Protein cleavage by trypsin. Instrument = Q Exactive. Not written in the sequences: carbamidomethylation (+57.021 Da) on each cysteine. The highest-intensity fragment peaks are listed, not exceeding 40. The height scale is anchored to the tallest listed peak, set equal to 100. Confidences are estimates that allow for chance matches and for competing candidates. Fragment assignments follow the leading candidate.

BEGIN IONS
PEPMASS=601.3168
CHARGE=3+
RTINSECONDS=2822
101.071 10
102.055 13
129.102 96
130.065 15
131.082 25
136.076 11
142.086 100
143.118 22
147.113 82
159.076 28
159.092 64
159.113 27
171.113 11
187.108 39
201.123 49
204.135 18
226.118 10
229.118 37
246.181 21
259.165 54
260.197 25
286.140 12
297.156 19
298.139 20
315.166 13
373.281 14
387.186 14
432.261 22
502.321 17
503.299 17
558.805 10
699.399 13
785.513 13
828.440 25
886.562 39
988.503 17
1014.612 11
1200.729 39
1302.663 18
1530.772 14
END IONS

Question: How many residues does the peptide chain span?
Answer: It has 16 residues.

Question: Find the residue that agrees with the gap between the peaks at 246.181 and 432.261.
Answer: The spacing of 186.080 matches tryptophan (W), whose residue mass is 186.079.

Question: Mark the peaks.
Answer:
E immonium 102.055
y1-H2O 129.102
a2 131.082
y1 147.113
b2 159.076
W immonium 159.092
y2 246.181
int(GID) 286.140
int(ADK) 315.166
b4 387.186
y3 432.261
y4 503.299
y9++ 558.805
y8 988.503
y11 1302.663
y13 1530.772

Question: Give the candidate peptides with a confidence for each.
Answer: TGIDIADKEENIAWVK - 0.99

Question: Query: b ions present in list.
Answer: b2 and b4.

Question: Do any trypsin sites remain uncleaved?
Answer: 1, on the C-terminal side of K8.

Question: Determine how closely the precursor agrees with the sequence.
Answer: The theoretical value, m/z 601.3159, yields a relative error of +1.5 ppm.